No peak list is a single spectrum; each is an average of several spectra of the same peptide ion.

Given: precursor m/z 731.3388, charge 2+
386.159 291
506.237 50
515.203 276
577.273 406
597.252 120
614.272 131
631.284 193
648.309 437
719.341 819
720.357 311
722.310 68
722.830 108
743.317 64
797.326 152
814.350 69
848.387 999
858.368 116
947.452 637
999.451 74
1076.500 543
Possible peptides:
  AEGQEVEAAAEETK (0.99)
Mods: none; Elemental formula: C59H96N16O27; Theoretical neutral mass: 1460.6631 Da; Share of listed intensity explained: 95%; Bond coverage: 8 of 13; Source protein: Small ribosomal subunit protein eS8 (RPS8, Q08069); Residues: 136-149; Organism: Zea mays
Fragment matches:
mz,ion
506.237,y4
577.273,y5
648.309,y6
719.341,y7
848.387,y8
947.452,y9
1076.500,y10
631.284,y12^2+
386.159,b4
515.203,b5
614.272,b6
743.317,b7
814.350,b8
597.252,b6-17
797.326,b8-17
722.310,p-18^2+
720.357,y7 13C

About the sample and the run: Sampled organism(s): Zea mays. How were the ions fragmented? By CID.